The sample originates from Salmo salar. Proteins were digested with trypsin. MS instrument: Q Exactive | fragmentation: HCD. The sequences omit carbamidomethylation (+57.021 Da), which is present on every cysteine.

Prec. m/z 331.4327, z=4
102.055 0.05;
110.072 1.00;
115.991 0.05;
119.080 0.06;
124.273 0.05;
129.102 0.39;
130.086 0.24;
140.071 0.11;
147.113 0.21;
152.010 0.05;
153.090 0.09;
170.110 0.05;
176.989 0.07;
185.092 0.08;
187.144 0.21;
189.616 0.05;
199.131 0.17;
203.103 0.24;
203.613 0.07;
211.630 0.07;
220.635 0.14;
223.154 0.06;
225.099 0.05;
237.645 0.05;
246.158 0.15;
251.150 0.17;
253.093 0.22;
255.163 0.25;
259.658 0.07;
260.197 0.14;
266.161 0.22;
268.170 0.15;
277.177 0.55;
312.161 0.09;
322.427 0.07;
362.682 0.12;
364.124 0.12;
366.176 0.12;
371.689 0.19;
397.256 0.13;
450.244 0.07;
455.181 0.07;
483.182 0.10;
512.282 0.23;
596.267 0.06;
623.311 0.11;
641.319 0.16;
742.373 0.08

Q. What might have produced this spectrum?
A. HKTTITEDHLK, 0.99

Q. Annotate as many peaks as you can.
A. 110.072 = immonium H, 129.102 = y1-H2O, 130.086 = y1-NH3, 203.103 = internal TT, 512.282 = y4, 253.093 = internal DH, 266.161 = b2, 147.113 = y1, 371.689 = y6++, 199.131 = y3++, 251.150 = internal HL, 641.319 = y5, 260.197 = y2, 397.256 = y3, 362.682 = y6-H2O++, 366.176 = internal DHL, 623.311 = y5-H2O, 483.182 = internal TEDH, 312.161 = y5-H2O++, 185.092 = internal TT-H2O, 742.373 = y6, 450.244 = b4-H2O, 223.154 = internal HL-CO, 102.055 = immonium E, 225.099 = internal DH-CO

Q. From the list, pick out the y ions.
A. y1, y2, y3, y4, y5 and y6.

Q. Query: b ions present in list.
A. b2.

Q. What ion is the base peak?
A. The peak at m/z 110.072 is the ion immonium H, which here means the immonium ion of histidine.

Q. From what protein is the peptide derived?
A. Albumin 1 (alb1, P21848), residues 558 to 568 (other genes whose proteins hold it: 1).